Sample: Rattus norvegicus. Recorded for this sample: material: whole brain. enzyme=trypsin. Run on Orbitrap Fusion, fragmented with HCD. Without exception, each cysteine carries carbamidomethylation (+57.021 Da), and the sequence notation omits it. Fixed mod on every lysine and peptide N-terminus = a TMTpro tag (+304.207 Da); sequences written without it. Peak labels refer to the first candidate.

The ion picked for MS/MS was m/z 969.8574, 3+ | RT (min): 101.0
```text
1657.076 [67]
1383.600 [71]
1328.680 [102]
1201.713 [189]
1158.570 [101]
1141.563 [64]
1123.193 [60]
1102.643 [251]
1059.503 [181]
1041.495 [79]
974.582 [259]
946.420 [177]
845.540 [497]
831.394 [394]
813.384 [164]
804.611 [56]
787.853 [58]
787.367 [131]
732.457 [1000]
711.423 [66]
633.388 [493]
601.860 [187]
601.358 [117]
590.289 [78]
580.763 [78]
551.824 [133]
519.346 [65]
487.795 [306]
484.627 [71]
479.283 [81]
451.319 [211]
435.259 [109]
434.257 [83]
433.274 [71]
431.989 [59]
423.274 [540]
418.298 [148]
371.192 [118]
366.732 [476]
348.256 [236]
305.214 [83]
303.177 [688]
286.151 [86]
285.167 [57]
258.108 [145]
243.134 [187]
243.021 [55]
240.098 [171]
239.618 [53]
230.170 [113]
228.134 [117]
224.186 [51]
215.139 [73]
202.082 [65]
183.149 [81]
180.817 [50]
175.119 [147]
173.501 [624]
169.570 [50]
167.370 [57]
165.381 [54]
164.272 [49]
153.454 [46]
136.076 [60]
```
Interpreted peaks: [(175.12, "y1+ +R"), (303.18, "y2+ +Q"), (590.29, "y5+ +ATD"), (418.30, "b1+ +L"), (519.35, "b2+ +T"), (633.39, "b3+ +N"), (732.46, "b4+ +V"), (845.54, "b5+ +L"), (974.58, "b6+ +E"), (1102.64, "b7+ +Q"), (1201.71, "b8+ +V"), (285.17, "y2-H2O+"), (286.15, "y2-NH3+"), (831.39, "y8-CH4SO+"), (946.42, "y9-CH4SO+"), (1059.50, "y10-CH4SO+"), (1158.57, "y11-CH4SO+"), (1328.68, "y13-CH4SO+"), (371.19, "internal LEQ"), (305.21, "tag ion")]
First choice: LTNVLEQVLNSGLVIDGTM[Oxidation]ATDQR (90%)
Chemical formula: C117[13C]7H212N32[15N]2O43S; Calculated monoisotopic mass: 2906.5344 Da; Mass error: +5.5 ppm; Share of listed intensity explained: 47%; Observed mass: 2906.550 Da